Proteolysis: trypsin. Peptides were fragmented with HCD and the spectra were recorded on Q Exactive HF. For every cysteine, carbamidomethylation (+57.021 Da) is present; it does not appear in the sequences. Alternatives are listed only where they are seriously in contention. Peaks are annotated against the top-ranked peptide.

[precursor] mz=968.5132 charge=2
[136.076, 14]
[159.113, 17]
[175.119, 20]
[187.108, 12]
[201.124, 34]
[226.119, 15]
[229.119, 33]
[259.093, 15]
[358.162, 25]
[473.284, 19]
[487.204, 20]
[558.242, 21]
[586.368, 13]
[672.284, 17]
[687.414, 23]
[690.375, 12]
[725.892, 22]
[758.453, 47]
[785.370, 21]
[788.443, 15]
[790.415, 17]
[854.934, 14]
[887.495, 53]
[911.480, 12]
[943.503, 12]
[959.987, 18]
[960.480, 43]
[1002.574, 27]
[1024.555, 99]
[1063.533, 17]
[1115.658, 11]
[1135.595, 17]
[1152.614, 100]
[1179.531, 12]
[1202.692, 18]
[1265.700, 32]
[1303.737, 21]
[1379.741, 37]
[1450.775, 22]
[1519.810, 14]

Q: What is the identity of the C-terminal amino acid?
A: R, that is, arginine.

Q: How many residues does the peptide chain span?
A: 17 residues.

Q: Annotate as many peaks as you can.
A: 175.119 (y1), 788.443 (y6), 1002.574 (y8), 1115.658 (y9), 1202.692 (y10), 1303.737 (y11), 1519.810 (y13), 187.108 (b2), 159.113 (a2), 959.987 (prec-NH3(2+))

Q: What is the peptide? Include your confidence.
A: SVETSETSITITWTKPR (prob. 99%)
Probably co-isolated: DLEEANIQHEATLANLR [z=2] - 229.119 (b2), 358.162 (b3), 473.284 (y4), 487.204 (b4), 558.242 (b5), 586.368 (y5), 672.284 (b6), 687.414 (y6), 758.453 (y7), 785.370 (b7), 887.495 (y8), 1024.555 (y9), 1152.614 (y10), 1179.531 (b10), 1265.700 (y11), 1379.741 (y12), 1450.775 (y13)